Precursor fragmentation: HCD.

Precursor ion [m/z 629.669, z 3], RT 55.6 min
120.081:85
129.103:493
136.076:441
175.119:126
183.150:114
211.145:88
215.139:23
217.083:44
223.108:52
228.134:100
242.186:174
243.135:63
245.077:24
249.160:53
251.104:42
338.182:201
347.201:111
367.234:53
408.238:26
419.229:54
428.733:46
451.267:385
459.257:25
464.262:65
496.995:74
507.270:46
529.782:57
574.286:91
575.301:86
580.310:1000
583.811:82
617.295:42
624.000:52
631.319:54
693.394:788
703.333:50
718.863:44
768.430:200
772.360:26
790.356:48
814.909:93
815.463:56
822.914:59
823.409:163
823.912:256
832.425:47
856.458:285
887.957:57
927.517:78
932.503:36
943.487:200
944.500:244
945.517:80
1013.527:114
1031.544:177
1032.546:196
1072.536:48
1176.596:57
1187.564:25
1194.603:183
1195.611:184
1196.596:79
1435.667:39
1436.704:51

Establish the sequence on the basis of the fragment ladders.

Precursor m/z = 629.669, charge = 3+, neutral mass = 1885.985 Da.

y series, reading in from the C-terminus, initial value water plus a proton (19.018):
y1 175.119: +156.101 = R
y2 338.182: +163.063 = Y
y3 451.267: +113.085 = L/I
y4 580.310: +129.043 = E
y5 693.394: +113.084 = L/I
y6 856.458: +163.064 = Y
y7 943.487: +87.029 = S
y8 1072.536: +129.049 = E
y9 1187.564: +115.028 = D
y11 1435.667: +248.103 = perhaps F + T, or M(+15.99) + T (order unknown)
Gap between the last y ion and the whole peptide (MH+): 451.33 = a gap that this step does not resolve

b series (read from the N-terminus; start 1.007, a proton):
b2 242.186: +241.179 = perhaps K + L/I (order unknown)
b? 815.463: +573.277 = a gap that this step does not resolve
b? 944.500: +129.037 = E
b? 1031.544: +87.044 = S
b? 1194.603: +163.059 = Y

From b 242.186, y 1435.667 and the neutral mass: 210.15 = perhaps L/I + P (order unknown)

Combined: <241.179><210.15><248.103>DESYLELYR. These steps give only the mass of each gap. I and L are not distinguished.

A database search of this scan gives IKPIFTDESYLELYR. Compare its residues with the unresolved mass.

241.179 = IK (calculated 241.179)
210.15 = PI (calculated 210.137)
248.103 = FT (calculated 248.116)
Its calculated mass is 1885.983 Da, and the precursor gives 1885.985.

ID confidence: confident, 98%
Peaks accounted for: 580.310 (y4), 693.394 (y5), 136.076 (imm. Y), 451.267 (y3), 856.458 (y6), 823.912 (y13 2+ M+1), 944.500 (b8), 338.182 (y2), 943.487 (y7), 1032.546 (b9 M+1), 1195.611 (b10 M+1), 1194.603 (b10), 1031.544 (b9), 242.186 (b2), 823.409 (y13 2+), 175.119 (y1), 1013.527 (b9-H2O), 183.150 (internal-PI-CO), 347.201 (y5 2+), 574.286 (internal-PIFTD), 211.145 (internal-PI), 120.081 (imm. F), 243.135 (internal-LE), 1176.596 (b10-H2O), 815.463 (b7), 223.108 (internal-SY-CO), 624.000 (p-NH3 3+), 703.333 (internal-PIFTDE), 1072.536 (y8), 507.270 (b9-H2O 2+), 428.733 (y6 2+), 718.863 (b12 2+), 217.083 (internal-TD), 251.104 (internal-SY), 1435.667 (y11), 408.238 (b7 2+), 1187.564 (y9), 459.257 (internal-PIFT), 245.077 (internal-DE), 215.139 (internal-LE-CO)